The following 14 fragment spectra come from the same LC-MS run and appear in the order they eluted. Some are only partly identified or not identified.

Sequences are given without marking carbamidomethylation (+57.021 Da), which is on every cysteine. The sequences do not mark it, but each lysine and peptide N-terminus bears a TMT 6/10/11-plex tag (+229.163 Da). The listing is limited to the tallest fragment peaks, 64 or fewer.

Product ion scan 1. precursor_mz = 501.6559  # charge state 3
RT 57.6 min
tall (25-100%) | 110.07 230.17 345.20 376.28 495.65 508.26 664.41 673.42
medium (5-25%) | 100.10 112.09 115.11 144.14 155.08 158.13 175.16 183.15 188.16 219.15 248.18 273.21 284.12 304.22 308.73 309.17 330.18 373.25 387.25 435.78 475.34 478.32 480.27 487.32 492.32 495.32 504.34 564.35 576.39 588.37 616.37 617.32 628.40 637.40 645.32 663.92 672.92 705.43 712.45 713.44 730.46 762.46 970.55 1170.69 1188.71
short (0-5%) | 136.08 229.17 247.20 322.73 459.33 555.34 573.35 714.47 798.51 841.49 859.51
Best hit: GKEP[Oxidation]IQK
Confidence in the match: 35%
Annotation:
230.17  intact tag
322.73  b2(2+)
376.28  y1
387.25  b3(2+)
495.65  precursor-H2O(3+)
504.34  y2
555.34  b6-H2O(2+)
564.35  b6(2+)
712.45  y4-H2O
713.44  y4-NH3
730.46  y4
841.49  y5-H2O
859.51  y5

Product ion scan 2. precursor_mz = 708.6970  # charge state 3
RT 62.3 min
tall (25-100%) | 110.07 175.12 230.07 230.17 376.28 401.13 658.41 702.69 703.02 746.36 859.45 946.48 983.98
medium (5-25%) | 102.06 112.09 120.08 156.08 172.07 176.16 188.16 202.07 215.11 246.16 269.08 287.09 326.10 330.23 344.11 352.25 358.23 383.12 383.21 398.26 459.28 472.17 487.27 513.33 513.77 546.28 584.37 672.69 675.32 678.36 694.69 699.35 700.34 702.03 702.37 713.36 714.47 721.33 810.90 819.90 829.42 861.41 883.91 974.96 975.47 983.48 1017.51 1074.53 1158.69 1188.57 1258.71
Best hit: QEPDRNECFLAHK with a sodium ion in place of a proton (+21.982 Da) (unlocalised)
Confidence in the match: 90%
Annotation:
102.06  Imm-E
110.07  Imm-H
112.09  Imm-R-NH3
120.08  Imm-F
230.17  intact tag
330.23  a1
358.23  b1
376.28  y1
459.28  a2
487.27  b2
513.33  y2
584.37  y3
699.35  b4
702.69  precursor-H2O(3+)
703.02  precursor-NH3(3+)
713.36  y9(2+)
810.90  y11-NH3(2+)
883.91  y12(2+)

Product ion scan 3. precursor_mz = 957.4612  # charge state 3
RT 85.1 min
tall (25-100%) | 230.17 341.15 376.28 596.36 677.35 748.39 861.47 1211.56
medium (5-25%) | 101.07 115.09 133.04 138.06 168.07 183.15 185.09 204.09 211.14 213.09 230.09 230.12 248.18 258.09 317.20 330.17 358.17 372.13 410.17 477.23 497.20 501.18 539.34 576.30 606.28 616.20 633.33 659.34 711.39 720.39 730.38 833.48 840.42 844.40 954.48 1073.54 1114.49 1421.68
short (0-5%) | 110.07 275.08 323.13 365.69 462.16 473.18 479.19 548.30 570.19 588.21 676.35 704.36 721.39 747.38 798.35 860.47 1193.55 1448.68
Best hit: SCVTAIPDQCSPLPCNEDGYK with an M+1 precursor
Confidence in the match: 99%
Elemental formula: C115[13C]8H195N29[15N]2O41S3 | Bonds covered: 16 of 20
Annotation:
101.07  Imm-Q
133.04  Imm-C(cam)
183.15  int. IP-CO
185.09  int. SP
211.14  int. IP
213.09  int. PD
230.09  int. PC-CO
230.17  intact tag
258.09  int. PC
275.08  int. CN
317.20  b1
341.15  int. PDQ
372.13  int. PCN
376.28  y1
473.18  int. QCSP
477.23  b2
501.18  int. PDQC
539.34  y2
548.30  a3
576.30  b3
588.21  int. PDQCS
596.36  y3
606.28  y8(2+)
616.20  int. PCNED
659.34  b4-H2O
677.35  b4
711.39  y4
720.39  a5
730.38  b5-H2O
748.39  b5
833.48  a6
840.42  y5
861.47  b6
954.48  y6
1073.54  b8
1114.49  y7
1193.55  y8-H2O
1211.56  y8
1448.68  b11

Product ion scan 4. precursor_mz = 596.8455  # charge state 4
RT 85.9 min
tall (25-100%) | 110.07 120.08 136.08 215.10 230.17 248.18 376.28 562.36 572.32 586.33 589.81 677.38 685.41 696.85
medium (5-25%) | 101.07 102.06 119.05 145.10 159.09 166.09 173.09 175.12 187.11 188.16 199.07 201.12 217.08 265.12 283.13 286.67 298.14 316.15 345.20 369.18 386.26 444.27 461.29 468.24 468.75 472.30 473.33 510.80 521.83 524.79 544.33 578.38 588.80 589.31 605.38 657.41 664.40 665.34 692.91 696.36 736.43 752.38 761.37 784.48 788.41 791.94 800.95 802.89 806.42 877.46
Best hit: EVQVVESGGDLVKPGGSLR
Confidence in the match: 75%
Annotation:
101.07  Imm-Q
102.06  Imm-E
175.12  y1
230.17  intact tag
472.30  y7(2+)
521.83  y8(2+)
578.38  y9(2+)
657.41  a4
664.40  y11(2+)
685.41  b4
692.91  y12(2+)
736.43  y13(2+)
784.48  b5
791.94  y14-H2O(2+)
800.95  y14(2+)

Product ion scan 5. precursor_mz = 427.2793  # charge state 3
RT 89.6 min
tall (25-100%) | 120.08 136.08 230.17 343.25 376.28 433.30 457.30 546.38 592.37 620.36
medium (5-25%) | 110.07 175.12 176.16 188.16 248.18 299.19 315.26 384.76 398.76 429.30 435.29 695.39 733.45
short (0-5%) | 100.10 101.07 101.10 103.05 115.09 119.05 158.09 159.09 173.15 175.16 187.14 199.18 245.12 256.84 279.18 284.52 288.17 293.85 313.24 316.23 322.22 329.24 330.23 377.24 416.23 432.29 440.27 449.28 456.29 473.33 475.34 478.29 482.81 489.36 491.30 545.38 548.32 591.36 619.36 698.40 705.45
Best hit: INYIIGK with an M+1 precursor
Confidence in the match: 99%
Elemental formula: C55[13C]8H105N11[15N]2O14 | Bonds covered: 6 of 6
Annotation:
136.08  Imm-Y
230.17  intact tag
315.26  a1
343.25  b1
376.28  y1
429.30  a2
433.30  y2
440.27  b2-NH3
457.30  b2
546.38  y3
592.37  a3
620.36  b3
705.45  a4
733.45  b4

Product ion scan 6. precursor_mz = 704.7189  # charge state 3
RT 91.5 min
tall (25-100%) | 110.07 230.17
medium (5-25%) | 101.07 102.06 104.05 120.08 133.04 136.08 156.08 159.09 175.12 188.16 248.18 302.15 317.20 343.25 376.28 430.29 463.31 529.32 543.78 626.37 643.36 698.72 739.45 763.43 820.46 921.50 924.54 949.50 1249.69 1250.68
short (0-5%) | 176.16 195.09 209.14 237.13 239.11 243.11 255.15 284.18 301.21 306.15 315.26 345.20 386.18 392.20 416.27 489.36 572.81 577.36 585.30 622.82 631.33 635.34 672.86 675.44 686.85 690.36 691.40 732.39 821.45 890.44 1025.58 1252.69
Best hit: LSFWGEHTGQLYSK with an M+1 precursor
Confidence in the match: 99%
Elemental formula: C93[13C]8H149N21[15N]2O26 | Bonds covered: 13 of 13
Annotation:
101.07  Imm-Q
102.06  Imm-E
110.07  Imm-H
120.08  Imm-F
136.08  Imm-Y
159.09  Imm-W
230.17  intact tag
239.11  int. HT
315.26  a1
343.25  b1
376.28  y1
430.29  b2
463.31  y2
543.78  b7(2+)
577.36  b3
585.30  b8-H2O(2+)
622.82  b9(2+)
626.37  y3
686.85  b10(2+)
698.72  precursor-NH3(3+)
739.45  y4
763.43  b4
820.46  b5
921.50  a6
924.54  y6
949.50  b6
1025.58  y7

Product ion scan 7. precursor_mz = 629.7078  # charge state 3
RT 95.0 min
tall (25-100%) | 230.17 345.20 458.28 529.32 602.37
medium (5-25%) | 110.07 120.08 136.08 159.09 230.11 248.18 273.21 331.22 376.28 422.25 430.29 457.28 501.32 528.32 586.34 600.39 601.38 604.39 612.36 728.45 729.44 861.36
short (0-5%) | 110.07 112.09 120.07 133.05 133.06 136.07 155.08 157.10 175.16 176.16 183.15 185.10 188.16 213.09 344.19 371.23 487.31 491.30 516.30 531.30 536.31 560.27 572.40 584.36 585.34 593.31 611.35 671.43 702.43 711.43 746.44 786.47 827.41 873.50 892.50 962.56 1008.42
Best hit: SVAIAGYALAHLDK
Confidence in the match: 90%
Elemental formula: C81[13C]8H145N19[15N]2O23 | Bonds covered: 9 of 13
Annotation:
136.08  Imm-Y
230.17  intact tag
371.23  y4(2+)
376.28  y1
487.31  b3
491.30  y2
572.40  a4
600.39  b4
604.39  y3
671.43  b5
728.45  b6
873.50  b7-H2O
962.56  b8

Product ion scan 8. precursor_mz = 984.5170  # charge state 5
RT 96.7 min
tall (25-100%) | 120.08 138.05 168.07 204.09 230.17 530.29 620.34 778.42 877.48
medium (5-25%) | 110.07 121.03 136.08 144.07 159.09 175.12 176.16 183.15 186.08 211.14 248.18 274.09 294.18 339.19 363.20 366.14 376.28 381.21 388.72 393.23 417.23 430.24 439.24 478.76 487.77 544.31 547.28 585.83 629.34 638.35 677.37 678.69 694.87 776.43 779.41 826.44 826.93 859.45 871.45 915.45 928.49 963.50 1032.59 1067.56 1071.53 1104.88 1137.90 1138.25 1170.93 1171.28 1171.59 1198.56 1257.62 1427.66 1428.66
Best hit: YHFVTPLTSMVVTKPEDNEDQTAIADKPGEGPVDTEAAR with an M+2 precursor
Confidence in the match: 90%
Not ruled out: YHFVTPLTSMVVTKPEDN[Deamidated]EDQTAIADKPGEGPVDTEAAR with an M+1 precursor (confidence 10%)
Elemental formula: C207[13C]12H346N51[15N]3O71S | Bonds covered: 19 of 38
Annotation for the first candidate:
110.07  Imm-H
120.08  Imm-F
136.08  Imm-Y
175.12  y1
183.15  int. PL-CO
211.14  int. PL
230.17  intact tag
339.19  b3(2+)
388.72  b4(2+)
393.23  b1
430.24  b5-H2O(2+)
439.24  b5(2+)
478.76  b6-H2O(2+)
487.77  b6(2+)
530.29  b2
544.31  b7(2+)
547.28  y5
585.83  b8-H2O(2+)
629.34  b9-H2O(2+)
638.35  b9(2+)
677.37  b3
694.87  b10-H2O(2+)
776.43  b4
778.42  y13(2+)
826.93  y14-H2O(2+)
859.45  b5-H2O
871.45  y15(2+)
877.48  b5
915.45  y9
963.50  y17(2+)
1104.88  y27(3+)
1137.90  y28(3+)
1170.93  y29(3+)
1198.56  y12
1427.66  y25(2+)

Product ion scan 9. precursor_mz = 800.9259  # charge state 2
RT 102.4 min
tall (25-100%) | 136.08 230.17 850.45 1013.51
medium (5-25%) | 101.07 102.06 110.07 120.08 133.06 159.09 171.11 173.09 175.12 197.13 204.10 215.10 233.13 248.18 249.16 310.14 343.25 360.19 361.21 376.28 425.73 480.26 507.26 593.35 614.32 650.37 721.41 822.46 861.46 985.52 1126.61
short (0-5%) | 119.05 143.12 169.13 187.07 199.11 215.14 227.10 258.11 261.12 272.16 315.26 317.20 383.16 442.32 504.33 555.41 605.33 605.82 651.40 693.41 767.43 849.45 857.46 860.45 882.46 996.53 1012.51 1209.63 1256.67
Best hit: SYLGAEYITAVAN
Confidence in the match: 99%
Elemental formula: C70[13C]4H114N15[15N]O23 | Bonds covered: 10 of 12
Annotation:
102.06  Imm-E
133.06  y1
136.08  Imm-Y
143.12  int. LG-CO
171.11  int. LG
173.09  int. TA
187.07  y2-NH3
197.13  int. IT-H2O
204.10  y2
215.14  int. IT
230.17  intact tag
258.11  int. GAE
272.16  int. TAV
317.20  b1
480.26  b2
593.35  b3
650.37  b4
693.41  a5
721.41  b5
822.46  a6
850.45  b6
985.52  a7
1013.51  b7
1126.61  b8
1209.63  b9-H2O

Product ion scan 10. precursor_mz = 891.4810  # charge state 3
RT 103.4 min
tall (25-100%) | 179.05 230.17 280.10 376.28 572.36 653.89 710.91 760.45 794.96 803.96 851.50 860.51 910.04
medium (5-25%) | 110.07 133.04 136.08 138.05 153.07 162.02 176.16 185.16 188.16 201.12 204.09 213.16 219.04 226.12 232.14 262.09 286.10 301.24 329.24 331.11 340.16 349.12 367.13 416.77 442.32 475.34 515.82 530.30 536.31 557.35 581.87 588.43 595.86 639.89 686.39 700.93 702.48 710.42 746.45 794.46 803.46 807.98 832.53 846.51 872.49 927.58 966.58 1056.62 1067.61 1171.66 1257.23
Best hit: STGKPTLYNVSLVLSDTASTC
Confidence in the match: 99%
Elemental formula: C110[13C]8H196N26[15N]2O39S | Bonds covered: 14 of 20
Annotation:
133.04  Imm-C(cam)
136.08  Imm-Y
179.05  y1
185.16  int. LV-CO
201.12  int. SL
213.16  int. LV
230.17  intact tag
262.09  y2-H2O
280.10  y2
349.12  y3-H2O
367.13  y3
416.77  b4(2+)
515.82  b6(2+)
572.36  b7(2+)
653.89  b8(2+)
710.91  b9(2+)
760.45  b10(2+)
794.96  b11-H2O(2+)
803.96  b11(2+)
832.53  b4
851.50  b12-H2O(2+)
860.51  b12(2+)
910.04  b13(2+)
966.58  b14(2+)
1067.61  b16(2+)

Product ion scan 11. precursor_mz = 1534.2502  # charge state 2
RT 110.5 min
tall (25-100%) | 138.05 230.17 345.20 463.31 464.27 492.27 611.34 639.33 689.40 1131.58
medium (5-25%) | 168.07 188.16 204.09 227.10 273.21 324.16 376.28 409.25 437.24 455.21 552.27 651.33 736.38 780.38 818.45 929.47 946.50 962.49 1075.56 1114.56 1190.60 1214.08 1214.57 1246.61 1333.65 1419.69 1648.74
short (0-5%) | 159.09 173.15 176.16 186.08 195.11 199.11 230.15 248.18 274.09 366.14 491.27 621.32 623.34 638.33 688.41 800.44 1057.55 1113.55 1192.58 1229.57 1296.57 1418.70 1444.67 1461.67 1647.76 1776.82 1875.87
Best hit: DFFPPEIDVEWQSN[Deamidated]GQQEPESK with an M+2 precursor
Confidence in the match: 90%
Elemental formula: C132[13C]8H203N29[15N]2O46 | Bonds covered: 17 of 21
Annotation:
159.09  Imm-W
195.11  int. PP
199.11  int. PE-CO
227.10  int. PE
230.17  intact tag
324.16  int. PPE
345.20  b1
376.28  y1
437.24  int. PPEI
455.21  int. PEID
463.31  y2
464.27  a2
492.27  b2
552.27  int. PPEID
611.34  a3
621.32  b3-H2O
639.33  b3
651.33  int. PPEIDV
689.40  y4
736.38  b4
800.44  y5-H2O
818.45  y5
929.47  y6-NH3
946.50  y6
962.49  b6
1057.55  b7-H2O
1075.56  b7
1114.56  y8-NH3
1131.58  y8
1190.60  b8
1214.08  y19(2+)
1246.61  y9
1333.65  y10
1418.70  b10
1419.69  b10 iso1
1444.67  y11-NH3
1647.76  y12
1776.82  y13
1875.87  y14

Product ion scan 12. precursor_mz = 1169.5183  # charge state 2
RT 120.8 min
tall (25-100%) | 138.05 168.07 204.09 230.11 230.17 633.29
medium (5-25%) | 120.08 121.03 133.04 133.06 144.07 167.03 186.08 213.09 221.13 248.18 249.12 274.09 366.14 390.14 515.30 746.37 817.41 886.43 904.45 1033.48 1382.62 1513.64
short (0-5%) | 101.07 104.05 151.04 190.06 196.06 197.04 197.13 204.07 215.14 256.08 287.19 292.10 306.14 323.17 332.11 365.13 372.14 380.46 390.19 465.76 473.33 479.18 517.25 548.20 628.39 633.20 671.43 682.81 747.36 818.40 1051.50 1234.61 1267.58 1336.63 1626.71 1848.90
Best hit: CQDLASFTDDM[Oxidation]ITFGCPN with an M+1 precursor
Confidence in the match: 90%
Elemental formula: C95[13C]4H150N23[15N]O35S3 | Bonds covered: 11 of 17
Annotation:
101.07  Imm-Q
104.05  Imm-M
120.08  Imm-F
133.04  Imm-C(cam)
133.06  y1
213.09  y2-NH3
230.11  y2
230.17  intact tag
306.14  int. ASF
332.11  int. TDD
365.13  int. FGC
372.14  y3-H2O
390.14  y3
390.19  b1
479.18  int. FTDD
633.29  b3
746.37  b4
817.41  b5
886.43  b6-H2O
904.45  b6
1033.48  b7-H2O
1051.50  b7
1267.58  b9
1382.62  b10

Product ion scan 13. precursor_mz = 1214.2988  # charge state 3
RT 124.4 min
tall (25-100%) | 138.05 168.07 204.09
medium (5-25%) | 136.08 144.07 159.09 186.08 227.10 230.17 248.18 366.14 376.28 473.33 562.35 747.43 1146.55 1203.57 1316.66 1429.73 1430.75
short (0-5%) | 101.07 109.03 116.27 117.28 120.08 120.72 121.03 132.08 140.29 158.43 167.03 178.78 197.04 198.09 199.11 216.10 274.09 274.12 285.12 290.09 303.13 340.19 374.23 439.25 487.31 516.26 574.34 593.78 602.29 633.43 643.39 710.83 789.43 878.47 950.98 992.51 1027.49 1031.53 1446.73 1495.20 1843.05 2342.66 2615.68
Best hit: GSLSSQNQDGILSQSW[Oxidation]YIPELVNMGQWK with an M+1 precursor
Confidence in the match: 98%
Elemental formula: C156[13C]8H253N39[15N]2O50S | Bonds covered: 15 of 27
Annotation:
101.07  Imm-Q
136.08  Imm-Y
159.09  Imm-W
230.17  intact tag
285.12  int. SSQ-H2O
303.13  int. SSQ
340.19  int. IPE
374.23  b2
376.28  y1
439.25  int. PELV
487.31  b3
562.35  y2
574.34  b4
747.43  y4
789.43  b6
878.47  y5
992.51  y6
1031.53  b8
1146.55  b9
1203.57  b10
1316.66  b11
1429.73  b12
1430.75  y10

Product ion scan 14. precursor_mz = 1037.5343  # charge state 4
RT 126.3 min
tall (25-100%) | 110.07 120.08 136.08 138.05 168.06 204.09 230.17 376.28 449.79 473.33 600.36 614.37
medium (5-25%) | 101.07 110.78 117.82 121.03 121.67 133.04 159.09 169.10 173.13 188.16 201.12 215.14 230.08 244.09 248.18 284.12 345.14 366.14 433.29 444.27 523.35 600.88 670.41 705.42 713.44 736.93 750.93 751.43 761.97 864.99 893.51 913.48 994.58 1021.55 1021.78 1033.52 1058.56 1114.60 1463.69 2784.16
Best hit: VKPDVTELCLDGWSFDATTLDEHGAM[Oxidation]LFFK with an M+1 precursor
Confidence in the match: 80%
Not ruled out: VKPDVTELCLDGWSFDATTLDEH[Oxidation]GAMLFFK with an M+1 precursor (confidence 10%)
Annotation for the first candidate:
110.07  Imm-H
120.08  Imm-F
133.04  Imm-C(cam)
159.09  Imm-W
230.17  intact tag
376.28  y1
449.79  b4(2+)
523.35  y2
614.37  b7(2+)
670.41  y3
750.93  b9(2+)
751.43  b9(2+) iso1
864.99  b11(2+)
893.51  b12(2+)
913.48  y14(2+)
1021.55  b14-NH3(2+)

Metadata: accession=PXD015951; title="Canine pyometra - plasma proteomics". The sample is from Canis lupus familiaris. Sample details: material: blood plasma. The protein sample was treated with trypsin for digestion. Instrument for these spectra: Q Exactive Plus.